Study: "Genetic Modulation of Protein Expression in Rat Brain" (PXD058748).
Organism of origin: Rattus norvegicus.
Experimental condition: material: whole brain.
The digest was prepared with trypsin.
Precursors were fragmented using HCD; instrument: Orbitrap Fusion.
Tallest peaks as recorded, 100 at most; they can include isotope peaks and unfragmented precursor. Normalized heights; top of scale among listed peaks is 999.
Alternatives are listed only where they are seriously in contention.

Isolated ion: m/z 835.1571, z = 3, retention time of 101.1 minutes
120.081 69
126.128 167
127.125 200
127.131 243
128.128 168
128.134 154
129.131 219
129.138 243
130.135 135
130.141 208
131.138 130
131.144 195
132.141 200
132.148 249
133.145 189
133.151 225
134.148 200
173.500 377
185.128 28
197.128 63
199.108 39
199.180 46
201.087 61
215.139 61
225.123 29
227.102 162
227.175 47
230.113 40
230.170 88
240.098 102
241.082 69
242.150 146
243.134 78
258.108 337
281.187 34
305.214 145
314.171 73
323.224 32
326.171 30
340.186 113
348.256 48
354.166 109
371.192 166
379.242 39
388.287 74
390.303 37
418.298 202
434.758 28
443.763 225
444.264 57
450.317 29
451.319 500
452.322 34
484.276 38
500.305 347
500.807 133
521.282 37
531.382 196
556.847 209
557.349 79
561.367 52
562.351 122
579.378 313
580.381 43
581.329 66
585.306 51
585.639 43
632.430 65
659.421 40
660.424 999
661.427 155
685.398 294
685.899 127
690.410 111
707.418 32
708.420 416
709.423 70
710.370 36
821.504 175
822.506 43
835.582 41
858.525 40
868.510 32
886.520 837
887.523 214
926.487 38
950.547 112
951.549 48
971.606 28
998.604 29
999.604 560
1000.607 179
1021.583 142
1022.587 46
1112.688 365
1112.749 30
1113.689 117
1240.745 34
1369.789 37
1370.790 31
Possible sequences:
1. (tmtpro)-LLEPELLQEIAEIEQK(tmtpro) (confidence 0.99)
Mods: a TMTpro tag on the N-terminus and a TMTpro tag on K16
Chemical formula: C101[13C]14H193N21[15N]4O35
Theoretical neutral mass: 2502.4442 Da
Error: +2.1 ppm
Intensity explained: 80%
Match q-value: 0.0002
Protein: E3 ubiquitin-protein ligase (Dtx3l, D3Z8X6)
Protein's organism: Rattus norvegicus
Residues the ladder does not order: P4-E5
Fragment assignments:
451.319: y1
579.378: y2
708.420: y3
821.504: y4
950.547: y5
1021.583: y6
418.298: b1
531.382: b2
660.424: b3
886.520: b5
999.604: b6
1112.688: b7
1240.745: b8
1369.789: b9
561.367: y2-H2O
562.351: y2-NH3
690.410: y3-H2O
868.510: b5-H2O
390.303: a1
632.430: a3
858.525: a5
971.606: a6
185.128: IA internal
199.108: EP-CO internal
199.180: LL-CO internal
201.087: AE internal
215.139: LE-CO internal
225.123: LE-H2O internal
227.102: EP internal
227.175: LL internal
230.113: QE-CO internal
240.098: QE-H2O internal
242.150: LQ internal
243.134: LE internal
258.108: QE internal
314.171: EIA internal
340.186: LEP internal
371.192: LQE internal
484.276: ELLQ internal
581.329: PELLQ internal
710.370: PELLQE internal
305.214: tag ion
126.128: tag reporter
127.125: tag reporter
127.131: tag reporter
128.128: tag reporter
128.134: tag reporter
129.131: tag reporter
129.138: tag reporter
130.135: tag reporter
130.141: tag reporter
131.138: tag reporter
131.144: tag reporter
132.141: tag reporter
132.148: tag reporter
133.145: tag reporter
133.151: tag reporter
134.148: tag reporter
452.322: y1 iso1
580.381: y2 iso1
661.427: b3 iso1
709.423: y3 iso1
822.506: y4 iso1
887.523: b5 iso1
951.549: y5 iso1
1000.607: b6 iso1
1022.587: y6 iso1
1113.689: b7 iso1
1370.790: b9 iso1